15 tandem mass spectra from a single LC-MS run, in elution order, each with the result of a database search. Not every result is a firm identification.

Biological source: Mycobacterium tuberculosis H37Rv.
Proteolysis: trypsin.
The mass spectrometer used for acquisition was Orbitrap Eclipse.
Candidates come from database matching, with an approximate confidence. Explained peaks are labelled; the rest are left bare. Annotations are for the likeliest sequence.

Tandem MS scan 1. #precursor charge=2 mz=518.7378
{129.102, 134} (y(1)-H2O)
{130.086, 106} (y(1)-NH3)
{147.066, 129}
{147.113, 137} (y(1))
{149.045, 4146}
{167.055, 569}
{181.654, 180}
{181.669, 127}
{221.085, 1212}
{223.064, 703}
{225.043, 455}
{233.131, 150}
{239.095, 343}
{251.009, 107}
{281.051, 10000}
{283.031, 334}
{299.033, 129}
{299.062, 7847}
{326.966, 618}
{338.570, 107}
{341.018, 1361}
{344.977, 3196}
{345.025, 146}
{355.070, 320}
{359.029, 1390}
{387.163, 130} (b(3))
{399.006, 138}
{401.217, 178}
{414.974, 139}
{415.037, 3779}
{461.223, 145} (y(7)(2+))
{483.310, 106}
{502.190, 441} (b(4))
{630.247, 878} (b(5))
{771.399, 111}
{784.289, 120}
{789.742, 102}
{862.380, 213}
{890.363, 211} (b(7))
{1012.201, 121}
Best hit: DRDDQPYK
Confidence: 0.90
Monoisotopic mass: 1035.4621 Da | Precursor error: -1.1 ppm | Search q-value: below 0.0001 | Taxon: Mycobacterium tuberculosis | Order not shown by the fragments: R2-D3, P6-Y7

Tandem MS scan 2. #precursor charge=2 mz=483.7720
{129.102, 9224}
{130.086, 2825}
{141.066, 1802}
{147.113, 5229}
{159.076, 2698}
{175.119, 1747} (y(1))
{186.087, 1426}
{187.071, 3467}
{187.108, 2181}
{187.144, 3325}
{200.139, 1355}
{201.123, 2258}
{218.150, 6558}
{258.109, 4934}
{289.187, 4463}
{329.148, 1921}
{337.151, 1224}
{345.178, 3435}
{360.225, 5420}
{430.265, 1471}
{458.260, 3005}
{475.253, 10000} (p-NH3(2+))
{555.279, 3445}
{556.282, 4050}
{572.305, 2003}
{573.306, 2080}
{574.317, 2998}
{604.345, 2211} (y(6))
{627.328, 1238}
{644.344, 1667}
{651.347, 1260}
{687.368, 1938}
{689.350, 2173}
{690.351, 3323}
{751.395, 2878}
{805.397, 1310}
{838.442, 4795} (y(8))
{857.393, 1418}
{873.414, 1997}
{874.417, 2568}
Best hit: KSFSIAGTR
Confidence: 0.90
Monoisotopic mass: 965.5294 Da | Precursor error: +0.0 ppm | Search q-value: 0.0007 | Taxon: Mycobacterium tuberculosis | Order not shown by the fragments: S2-F3, S4-T8
Further peaks fit a co-eluting peptide: KTDLNANDVDAAAK (3+, m/z 482.58): 147.113 (y(1)) | 218.150 (y(2)) | 289.187 (y(3)) | 345.178 (b(3)) | 360.225 (y(4)) | 458.260 (b(4)) | 572.305 (b(5)) | 574.317 (y(6)) | 689.350 (y(7))

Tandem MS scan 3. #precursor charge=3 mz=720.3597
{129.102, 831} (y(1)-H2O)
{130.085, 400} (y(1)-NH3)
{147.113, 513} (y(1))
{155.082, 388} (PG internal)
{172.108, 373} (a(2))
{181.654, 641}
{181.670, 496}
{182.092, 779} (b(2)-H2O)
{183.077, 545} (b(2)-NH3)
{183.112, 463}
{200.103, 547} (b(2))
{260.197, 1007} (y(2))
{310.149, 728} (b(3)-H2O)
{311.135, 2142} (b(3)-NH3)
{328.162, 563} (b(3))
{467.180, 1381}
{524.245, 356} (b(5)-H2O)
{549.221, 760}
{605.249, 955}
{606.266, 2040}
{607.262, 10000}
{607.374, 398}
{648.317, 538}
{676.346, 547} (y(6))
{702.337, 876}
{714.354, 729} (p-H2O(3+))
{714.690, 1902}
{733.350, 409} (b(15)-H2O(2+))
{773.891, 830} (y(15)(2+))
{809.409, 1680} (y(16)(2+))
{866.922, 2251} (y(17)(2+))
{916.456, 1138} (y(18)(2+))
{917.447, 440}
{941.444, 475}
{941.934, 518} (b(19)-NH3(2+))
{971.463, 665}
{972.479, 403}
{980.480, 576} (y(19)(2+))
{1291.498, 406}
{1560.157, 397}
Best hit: QAQVDAGARPGTTTEESAELK
Confidence: 0.55
Other possibilities: QAQVDAGARPGTTTEESAEIK - 0.30
The sequence fits with Ile and with Leu.

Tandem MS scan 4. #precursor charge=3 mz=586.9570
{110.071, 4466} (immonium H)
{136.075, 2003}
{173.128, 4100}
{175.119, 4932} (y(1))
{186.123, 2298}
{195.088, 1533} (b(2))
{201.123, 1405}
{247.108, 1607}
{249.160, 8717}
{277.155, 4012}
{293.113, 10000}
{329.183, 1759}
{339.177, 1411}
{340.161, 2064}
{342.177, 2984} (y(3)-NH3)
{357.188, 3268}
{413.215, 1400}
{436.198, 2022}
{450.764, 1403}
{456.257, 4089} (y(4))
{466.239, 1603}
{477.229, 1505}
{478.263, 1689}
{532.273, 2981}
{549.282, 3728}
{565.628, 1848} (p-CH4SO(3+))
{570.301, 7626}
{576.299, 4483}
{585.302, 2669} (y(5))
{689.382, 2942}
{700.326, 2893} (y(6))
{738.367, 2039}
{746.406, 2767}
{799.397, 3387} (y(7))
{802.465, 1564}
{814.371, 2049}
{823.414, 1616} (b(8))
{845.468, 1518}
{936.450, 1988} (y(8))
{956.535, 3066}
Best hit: HGVM(+15.99)PATLHVDEPSPR
Confidence: 0.90
Monoisotopic mass: 1757.8519 Da | Precursor error: -1.6 ppm | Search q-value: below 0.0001 | Taxon: Mycobacterium tuberculosis | Order not shown by the fragments: H1-G2, V3-L8, P13-P15
Further peaks fit a co-eluting peptide: TDGPLIVQSDK (2+, m/z 586.81): 477.229 (y(4)) | 576.299 (y(5)) | 689.382 (y(6)) | 802.465 (y(7)) | 956.535 (y(9))

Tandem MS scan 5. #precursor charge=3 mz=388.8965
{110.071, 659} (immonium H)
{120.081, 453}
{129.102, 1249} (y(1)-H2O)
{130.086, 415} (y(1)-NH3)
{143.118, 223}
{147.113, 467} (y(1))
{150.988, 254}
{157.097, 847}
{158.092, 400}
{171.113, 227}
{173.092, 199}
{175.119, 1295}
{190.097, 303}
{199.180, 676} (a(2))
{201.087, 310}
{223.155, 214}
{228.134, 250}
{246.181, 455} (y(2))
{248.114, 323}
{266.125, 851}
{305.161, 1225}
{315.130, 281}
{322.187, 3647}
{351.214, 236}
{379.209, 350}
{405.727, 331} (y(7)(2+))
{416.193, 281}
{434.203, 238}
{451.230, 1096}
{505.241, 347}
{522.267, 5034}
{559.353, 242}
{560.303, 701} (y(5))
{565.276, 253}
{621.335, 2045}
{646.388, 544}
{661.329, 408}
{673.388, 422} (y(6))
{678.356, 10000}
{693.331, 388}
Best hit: LIGAHIGQEVK
Confidence: 0.90
Monoisotopic mass: 1163.6663 Da | Precursor error: +1.2 ppm | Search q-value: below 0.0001 | Taxon: Mycobacterium tuberculosis | Order not shown by the fragments: L1-A4, G7-E9

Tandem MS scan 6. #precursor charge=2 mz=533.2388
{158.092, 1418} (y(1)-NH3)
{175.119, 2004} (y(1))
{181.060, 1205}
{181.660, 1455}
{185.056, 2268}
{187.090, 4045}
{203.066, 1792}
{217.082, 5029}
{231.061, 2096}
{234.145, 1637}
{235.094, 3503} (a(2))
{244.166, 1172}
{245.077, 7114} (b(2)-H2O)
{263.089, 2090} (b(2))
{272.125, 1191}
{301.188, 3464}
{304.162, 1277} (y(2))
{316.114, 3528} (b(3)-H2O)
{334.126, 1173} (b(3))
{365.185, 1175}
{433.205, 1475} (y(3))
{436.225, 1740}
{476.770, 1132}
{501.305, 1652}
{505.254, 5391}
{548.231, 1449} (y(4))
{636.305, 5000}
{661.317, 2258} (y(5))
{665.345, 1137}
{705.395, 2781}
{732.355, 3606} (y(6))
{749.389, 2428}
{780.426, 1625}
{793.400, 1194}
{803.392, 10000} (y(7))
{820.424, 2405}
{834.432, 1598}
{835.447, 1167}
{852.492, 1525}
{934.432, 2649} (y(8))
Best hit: MMAALDEER
Confidence: 0.99
Monoisotopic mass: 1064.4631 Da | Precursor error: -0.0 ppm | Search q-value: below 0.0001 | Taxon: Mycobacterium tuberculosis | Order not shown by the fragments: none
Further peaks fit a co-eluting peptide: DDEGFTVGPK (2+, m/z 532.75): 231.061 (b(2)) | 244.166 (y(2)) | 301.188 (y(3)) | 501.305 (y(5)) | 705.395 (y(7)) | 834.432 (y(8))

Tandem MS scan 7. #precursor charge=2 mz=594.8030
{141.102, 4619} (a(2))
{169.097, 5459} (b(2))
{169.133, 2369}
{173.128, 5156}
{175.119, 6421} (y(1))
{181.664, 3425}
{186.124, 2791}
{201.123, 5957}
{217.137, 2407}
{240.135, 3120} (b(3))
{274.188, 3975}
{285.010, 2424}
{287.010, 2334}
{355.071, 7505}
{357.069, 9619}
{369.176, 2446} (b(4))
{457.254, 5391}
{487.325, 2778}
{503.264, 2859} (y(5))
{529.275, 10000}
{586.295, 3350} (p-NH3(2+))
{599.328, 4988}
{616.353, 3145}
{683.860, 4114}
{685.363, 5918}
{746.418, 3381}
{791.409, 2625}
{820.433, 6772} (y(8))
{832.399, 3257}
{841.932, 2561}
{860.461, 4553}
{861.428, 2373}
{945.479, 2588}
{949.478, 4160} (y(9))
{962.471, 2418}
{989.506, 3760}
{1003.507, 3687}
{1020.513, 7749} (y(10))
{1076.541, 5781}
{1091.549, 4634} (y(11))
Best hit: PAAEGFLAAADR
Confidence: 0.90
Monoisotopic mass: 1187.5935 Da | Precursor error: -1.7 ppm | Order not shown by the fragments: G5-L7, A8-D11

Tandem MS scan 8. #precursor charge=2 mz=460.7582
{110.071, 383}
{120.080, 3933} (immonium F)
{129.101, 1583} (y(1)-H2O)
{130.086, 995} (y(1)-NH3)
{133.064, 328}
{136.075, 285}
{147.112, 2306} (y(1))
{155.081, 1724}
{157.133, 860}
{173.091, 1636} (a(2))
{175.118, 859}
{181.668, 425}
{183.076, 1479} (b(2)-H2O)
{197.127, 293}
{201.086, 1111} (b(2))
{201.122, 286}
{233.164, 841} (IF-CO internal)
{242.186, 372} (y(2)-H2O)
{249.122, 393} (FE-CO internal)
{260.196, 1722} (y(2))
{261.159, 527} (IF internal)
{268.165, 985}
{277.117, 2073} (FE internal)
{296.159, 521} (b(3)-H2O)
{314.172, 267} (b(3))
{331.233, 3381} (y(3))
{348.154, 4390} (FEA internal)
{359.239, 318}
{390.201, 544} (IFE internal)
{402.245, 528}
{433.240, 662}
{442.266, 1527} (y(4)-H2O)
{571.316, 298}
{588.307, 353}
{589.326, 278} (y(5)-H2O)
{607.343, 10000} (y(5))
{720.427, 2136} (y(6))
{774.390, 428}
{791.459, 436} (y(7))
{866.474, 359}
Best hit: EAIFEALK
Confidence: 0.99
Monoisotopic mass: 919.5015 Da | Precursor error: +0.4 ppm | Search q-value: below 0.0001 | Taxon: Mycobacterium tuberculosis | Order not shown by the fragments: F4-E5

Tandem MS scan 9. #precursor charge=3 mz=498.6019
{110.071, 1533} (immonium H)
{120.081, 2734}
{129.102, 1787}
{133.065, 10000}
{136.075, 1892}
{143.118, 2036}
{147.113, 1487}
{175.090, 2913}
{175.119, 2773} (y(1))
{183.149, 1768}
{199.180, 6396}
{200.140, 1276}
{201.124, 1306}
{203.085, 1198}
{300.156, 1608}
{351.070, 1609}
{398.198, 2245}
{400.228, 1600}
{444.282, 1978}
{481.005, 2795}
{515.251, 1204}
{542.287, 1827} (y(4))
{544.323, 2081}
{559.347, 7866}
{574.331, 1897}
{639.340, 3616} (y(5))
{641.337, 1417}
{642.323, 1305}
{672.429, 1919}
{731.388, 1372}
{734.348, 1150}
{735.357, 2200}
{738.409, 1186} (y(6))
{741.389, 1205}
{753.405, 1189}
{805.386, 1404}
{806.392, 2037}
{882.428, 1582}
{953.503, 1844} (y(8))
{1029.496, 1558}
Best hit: VDVNLSQVPMHVR
Confidence: 0.90
Monoisotopic mass: 1492.7820 Da | Precursor error: +1.2 ppm | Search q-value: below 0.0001 | Taxon: Mycobacterium tuberculosis | Order not shown by the fragments: V1-L5, S6-Q7, M10-V12

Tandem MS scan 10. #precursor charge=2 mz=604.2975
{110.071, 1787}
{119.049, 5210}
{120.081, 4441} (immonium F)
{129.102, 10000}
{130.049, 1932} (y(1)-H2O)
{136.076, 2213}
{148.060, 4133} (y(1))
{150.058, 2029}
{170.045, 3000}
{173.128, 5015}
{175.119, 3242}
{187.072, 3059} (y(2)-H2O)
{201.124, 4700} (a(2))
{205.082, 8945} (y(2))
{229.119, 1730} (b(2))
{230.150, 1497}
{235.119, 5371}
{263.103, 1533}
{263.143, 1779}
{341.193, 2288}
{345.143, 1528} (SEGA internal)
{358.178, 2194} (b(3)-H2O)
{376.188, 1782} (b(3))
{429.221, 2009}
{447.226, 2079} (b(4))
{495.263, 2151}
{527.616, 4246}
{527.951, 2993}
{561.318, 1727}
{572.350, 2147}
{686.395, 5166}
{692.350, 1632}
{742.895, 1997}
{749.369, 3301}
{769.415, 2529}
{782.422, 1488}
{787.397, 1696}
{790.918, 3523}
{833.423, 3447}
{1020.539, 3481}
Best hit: EVFALSEGAVGE
Confidence: 0.90
Monoisotopic mass: 1206.5768 Da | Precursor error: +3.0 ppm | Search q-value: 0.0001 | Taxon: Mycobacterium tuberculosis | Order not shown by the fragments: E1-V2, L5-V10

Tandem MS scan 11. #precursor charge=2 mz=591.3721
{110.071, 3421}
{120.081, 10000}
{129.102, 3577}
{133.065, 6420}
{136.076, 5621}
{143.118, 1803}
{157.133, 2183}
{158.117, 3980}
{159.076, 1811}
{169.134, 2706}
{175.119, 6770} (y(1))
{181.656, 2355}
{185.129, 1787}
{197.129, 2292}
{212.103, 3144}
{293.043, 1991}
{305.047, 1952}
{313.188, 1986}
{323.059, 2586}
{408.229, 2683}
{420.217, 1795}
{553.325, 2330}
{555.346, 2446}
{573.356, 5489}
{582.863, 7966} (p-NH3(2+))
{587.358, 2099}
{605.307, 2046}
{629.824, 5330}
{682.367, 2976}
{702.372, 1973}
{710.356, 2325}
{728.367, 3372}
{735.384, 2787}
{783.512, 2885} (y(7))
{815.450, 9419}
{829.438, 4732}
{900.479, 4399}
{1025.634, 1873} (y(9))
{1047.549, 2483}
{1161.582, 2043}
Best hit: RIEPLLATLR
Confidence: 0.90
Monoisotopic mass: 1180.7292 Da | Precursor error: +0.4 ppm | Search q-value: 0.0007 | Taxon: Mycobacterium tuberculosis | Order not shown by the fragments: I2-E3, P4-L9

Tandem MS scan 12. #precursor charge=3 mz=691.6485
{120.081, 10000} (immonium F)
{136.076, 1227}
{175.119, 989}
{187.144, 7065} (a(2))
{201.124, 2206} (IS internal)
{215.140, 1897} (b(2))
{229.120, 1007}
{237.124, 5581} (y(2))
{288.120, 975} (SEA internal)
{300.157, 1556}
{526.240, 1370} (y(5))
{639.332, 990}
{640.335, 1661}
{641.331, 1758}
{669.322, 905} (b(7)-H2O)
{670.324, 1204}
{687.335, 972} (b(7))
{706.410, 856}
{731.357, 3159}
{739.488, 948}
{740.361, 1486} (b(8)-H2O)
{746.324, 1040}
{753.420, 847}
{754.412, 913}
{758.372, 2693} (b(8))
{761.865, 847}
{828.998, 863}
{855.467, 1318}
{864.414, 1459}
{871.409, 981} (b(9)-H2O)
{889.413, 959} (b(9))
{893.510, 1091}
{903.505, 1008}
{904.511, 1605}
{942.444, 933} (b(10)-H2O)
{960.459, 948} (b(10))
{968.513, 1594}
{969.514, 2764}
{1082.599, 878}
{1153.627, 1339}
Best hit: TISEAGQAMASTEGNVTGMFA
Confidence: 0.90
Monoisotopic mass: 2071.9191 Da | Precursor error: +2.2 ppm | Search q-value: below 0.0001 | Taxon: Mycobacterium tuberculosis | Order not shown by the fragments: T1-I2, S3-Q7, S11-V16, T17-M19, F20-A21

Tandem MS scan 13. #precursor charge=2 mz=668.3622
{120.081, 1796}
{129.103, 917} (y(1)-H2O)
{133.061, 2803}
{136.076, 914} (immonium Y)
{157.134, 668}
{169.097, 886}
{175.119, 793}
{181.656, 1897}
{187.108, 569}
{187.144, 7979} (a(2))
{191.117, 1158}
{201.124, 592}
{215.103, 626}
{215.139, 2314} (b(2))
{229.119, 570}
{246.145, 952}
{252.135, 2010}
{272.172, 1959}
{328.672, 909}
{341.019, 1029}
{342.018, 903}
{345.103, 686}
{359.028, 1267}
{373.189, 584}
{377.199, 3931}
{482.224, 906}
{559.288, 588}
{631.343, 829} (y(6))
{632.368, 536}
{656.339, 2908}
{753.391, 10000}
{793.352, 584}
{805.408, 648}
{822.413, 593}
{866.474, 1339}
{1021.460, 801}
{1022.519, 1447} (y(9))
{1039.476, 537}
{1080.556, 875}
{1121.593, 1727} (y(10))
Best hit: TIVDYLAELGNK
Confidence: 0.90
Monoisotopic mass: 1334.7082 Da | Precursor error: +1.2 ppm | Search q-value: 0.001 | Taxon: Mycobacterium tuberculosis | Order not shown by the fragments: T1-I2, D4-L6, A7-K12
Further peaks fit a co-eluting peptide: AFTAAYDALDVLPPSAEPR (3+, m/z 668.68): 175.119 (y(1)) | 272.172 (y(2)) | 656.339 (y(6)) | 753.391 (y(7)) | 866.474 (y(8)) | 1039.476 (b(10))

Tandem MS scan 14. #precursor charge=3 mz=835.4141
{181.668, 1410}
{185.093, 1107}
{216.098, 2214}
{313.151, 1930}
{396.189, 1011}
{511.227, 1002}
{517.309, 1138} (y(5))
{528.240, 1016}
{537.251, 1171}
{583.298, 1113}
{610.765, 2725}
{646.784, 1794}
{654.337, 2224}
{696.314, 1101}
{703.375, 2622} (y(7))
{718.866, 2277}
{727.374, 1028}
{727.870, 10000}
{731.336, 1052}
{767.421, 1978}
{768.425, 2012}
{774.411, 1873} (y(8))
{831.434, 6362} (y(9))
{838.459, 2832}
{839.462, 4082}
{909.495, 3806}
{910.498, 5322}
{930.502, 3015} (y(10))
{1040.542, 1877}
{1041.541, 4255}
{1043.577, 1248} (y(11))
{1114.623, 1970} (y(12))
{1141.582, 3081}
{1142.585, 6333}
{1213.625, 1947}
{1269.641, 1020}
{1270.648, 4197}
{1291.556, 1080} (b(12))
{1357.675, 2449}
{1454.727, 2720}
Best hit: GPLTDAEIEM(+15.99)M(+15.99)AVALVGAGEAVATR
Confidence: 0.90
Monoisotopic mass: 2503.2298 Da | Precursor error: -3.7 ppm | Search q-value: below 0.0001 | Taxon: Mycobacterium tuberculosis | Order not shown by the fragments: G1-A12, G19-E20, A21-R25
Further peaks fit a co-eluting peptide: TNPSGATMAALANFFR (2+, m/z 834.91): 216.098 (b(2)) | 313.151 (b(3)) | 528.240 (b(6)) | 583.298 (y(4)) | 654.337 (y(5)) | 767.421 (y(6)) | 838.459 (y(7)) | 909.495 (y(8)) | 1040.542 (y(9)) | 1141.582 (y(10)) | 1269.641 (y(12))

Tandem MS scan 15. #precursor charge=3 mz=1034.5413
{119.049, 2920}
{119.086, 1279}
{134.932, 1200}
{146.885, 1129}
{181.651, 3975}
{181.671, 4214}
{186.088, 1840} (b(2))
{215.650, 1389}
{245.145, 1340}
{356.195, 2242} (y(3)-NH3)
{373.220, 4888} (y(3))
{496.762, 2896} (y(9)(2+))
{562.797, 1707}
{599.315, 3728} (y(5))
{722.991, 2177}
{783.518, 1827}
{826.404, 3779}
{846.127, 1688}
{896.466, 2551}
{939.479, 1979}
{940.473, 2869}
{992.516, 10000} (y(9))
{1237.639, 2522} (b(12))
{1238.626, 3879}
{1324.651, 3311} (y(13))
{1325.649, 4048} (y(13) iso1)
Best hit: GQPTDQELAALIAVLGSISGSTPPAQPEPTR
Confidence: 0.60